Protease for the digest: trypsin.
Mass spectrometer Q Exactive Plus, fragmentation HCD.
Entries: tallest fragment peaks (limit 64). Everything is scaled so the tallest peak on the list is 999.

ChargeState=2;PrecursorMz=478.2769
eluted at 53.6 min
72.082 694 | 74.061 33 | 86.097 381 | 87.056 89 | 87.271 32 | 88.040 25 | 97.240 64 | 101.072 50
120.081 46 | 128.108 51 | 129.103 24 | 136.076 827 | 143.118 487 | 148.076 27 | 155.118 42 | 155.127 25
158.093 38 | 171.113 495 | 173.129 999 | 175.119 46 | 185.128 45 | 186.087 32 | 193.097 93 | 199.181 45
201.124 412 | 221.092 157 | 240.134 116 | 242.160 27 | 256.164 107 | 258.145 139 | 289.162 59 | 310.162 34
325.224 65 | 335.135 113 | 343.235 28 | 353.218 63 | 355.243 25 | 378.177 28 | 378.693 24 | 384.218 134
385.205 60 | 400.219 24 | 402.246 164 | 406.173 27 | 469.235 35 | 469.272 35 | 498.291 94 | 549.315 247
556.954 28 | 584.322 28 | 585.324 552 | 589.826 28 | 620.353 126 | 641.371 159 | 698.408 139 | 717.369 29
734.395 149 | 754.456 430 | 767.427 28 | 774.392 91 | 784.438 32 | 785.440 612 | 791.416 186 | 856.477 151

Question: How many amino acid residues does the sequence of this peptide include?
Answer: Peptide length = 9 residues.

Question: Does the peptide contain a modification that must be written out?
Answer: Yes. Present: a heavy SILAC label on R9.

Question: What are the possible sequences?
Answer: VASISLEAR(+10) [confident]

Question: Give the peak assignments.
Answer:
y1 +R(+10)	185.13
y2 +A	256.16
y3 +E	385.21
y4 +L	498.29
y5 +S	585.32
y6 +I	698.41
y7 +S	785.44
y8 +A	856.48
b2 +VA	171.11
b3 +S	258.15
y7-H2O	767.43
y7-H2O 2+	384.22
b3-H2O	240.13
b4-H2O	353.22
a2	143.12
parent-H2O 2+	469.27
internal-SI-CO	173.13
internal-SI	201.12
imm. V	72.08
imm. L/I	86.10